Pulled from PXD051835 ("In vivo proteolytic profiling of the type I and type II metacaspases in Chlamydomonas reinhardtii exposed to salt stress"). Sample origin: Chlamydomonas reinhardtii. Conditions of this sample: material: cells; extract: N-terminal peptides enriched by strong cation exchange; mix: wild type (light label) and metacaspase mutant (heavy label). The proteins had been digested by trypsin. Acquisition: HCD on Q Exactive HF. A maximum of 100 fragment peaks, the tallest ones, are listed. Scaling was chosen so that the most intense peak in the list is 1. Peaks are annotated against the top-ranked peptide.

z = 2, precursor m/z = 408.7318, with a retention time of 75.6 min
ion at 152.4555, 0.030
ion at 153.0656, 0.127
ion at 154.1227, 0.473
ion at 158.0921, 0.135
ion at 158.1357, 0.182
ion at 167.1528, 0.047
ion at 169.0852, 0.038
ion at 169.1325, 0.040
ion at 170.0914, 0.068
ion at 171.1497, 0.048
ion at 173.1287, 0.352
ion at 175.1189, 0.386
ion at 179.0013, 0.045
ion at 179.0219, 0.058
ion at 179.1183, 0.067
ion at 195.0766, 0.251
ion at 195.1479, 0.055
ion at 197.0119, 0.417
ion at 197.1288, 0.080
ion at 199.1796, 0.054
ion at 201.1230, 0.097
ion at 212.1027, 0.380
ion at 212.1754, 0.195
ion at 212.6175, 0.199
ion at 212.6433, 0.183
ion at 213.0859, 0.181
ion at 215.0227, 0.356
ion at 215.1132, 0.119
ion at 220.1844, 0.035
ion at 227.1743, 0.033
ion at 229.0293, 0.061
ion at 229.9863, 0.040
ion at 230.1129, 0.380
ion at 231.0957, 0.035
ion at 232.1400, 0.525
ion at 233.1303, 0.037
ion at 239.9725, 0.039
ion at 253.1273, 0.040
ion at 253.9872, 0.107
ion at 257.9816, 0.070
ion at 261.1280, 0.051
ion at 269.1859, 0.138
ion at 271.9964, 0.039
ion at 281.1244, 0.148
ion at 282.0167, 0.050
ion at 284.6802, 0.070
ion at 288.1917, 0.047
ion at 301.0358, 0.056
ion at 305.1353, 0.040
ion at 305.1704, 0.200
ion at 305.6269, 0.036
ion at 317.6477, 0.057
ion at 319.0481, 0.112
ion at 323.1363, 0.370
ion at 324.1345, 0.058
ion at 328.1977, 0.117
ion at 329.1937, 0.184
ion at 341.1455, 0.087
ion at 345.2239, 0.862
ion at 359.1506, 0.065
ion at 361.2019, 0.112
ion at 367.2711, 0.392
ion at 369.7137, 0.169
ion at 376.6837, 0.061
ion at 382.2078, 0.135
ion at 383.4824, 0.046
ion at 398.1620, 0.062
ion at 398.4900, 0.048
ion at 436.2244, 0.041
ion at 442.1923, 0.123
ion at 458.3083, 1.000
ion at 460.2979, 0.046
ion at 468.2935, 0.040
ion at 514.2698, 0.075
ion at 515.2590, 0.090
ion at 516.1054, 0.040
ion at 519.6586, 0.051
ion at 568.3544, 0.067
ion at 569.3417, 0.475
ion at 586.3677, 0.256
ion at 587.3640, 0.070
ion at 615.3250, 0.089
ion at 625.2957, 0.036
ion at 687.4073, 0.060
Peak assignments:
175.1189	y1 +R
232.1400	y2 +G
345.2239	y3 +L
458.3083	y4 +I
586.3677	y5 +Q
687.4073	y6 +T
231.0957	b2 +[Acetyl]-ST
359.1506	b3 +Q
158.0921	y1-NH3
215.1132	y2-NH3
328.1977	y3-NH3
569.3417	y5-NH3
213.0859	b2-H2O
341.1455	b3-H2O
Suggested sequence: [Acetyl]-STQILGR, probability 99%
Modified residues: acetylation on the N-terminus; Molecular formula: C34H61N11O12; Theoretical neutral mass: 815.4501 Da; Precursor error: -1.3 ppm; Explained intensity: 35%; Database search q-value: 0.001; Neutral mass: 815.449 Da; Order not shown by the fragments: none